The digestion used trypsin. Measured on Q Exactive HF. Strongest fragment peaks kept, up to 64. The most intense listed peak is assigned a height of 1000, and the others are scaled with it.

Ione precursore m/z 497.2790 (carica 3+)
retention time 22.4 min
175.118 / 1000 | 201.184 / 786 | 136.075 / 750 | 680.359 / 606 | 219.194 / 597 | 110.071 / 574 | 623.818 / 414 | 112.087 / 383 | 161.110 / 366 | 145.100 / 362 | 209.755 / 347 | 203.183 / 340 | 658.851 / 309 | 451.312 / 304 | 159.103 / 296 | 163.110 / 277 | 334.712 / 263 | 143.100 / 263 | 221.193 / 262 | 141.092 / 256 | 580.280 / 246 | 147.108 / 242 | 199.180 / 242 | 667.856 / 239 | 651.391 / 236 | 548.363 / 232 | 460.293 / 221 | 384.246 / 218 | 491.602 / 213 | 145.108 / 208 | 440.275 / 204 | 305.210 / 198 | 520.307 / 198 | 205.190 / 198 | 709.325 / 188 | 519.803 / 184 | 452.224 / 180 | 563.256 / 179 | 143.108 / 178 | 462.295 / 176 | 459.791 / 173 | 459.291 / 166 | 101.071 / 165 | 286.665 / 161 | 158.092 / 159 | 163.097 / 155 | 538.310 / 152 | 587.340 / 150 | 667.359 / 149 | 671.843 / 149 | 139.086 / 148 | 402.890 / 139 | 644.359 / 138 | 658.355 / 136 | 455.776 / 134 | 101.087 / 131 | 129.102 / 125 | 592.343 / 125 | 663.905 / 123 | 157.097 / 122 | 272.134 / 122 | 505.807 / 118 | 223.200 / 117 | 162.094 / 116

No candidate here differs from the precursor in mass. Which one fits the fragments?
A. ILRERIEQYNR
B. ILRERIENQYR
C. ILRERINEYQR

A, peptide ILRERIEQYNR. Number of matched b and y ions: 8 for A, 6 for B and 4 for C.

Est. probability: 99%
Peak labels: 175.118: y1, 136.075: imm. Y, 680.359: y10-NH3++, 623.818: y9-NH3++, 112.087: imm. R-NH3, 334.712: b5++, 580.280: y4, 199.180: a2, 651.391: b5-NH3, 491.602: p-NH3+++, 520.307: b8++ iso1, 709.325: y5, 519.803: b8++, 452.224: y3, 563.256: y4-NH3, 101.071: imm. Q, 158.092: y1-NH3, 658.355: b10++, 455.776: b7++, 272.134: y2-NH3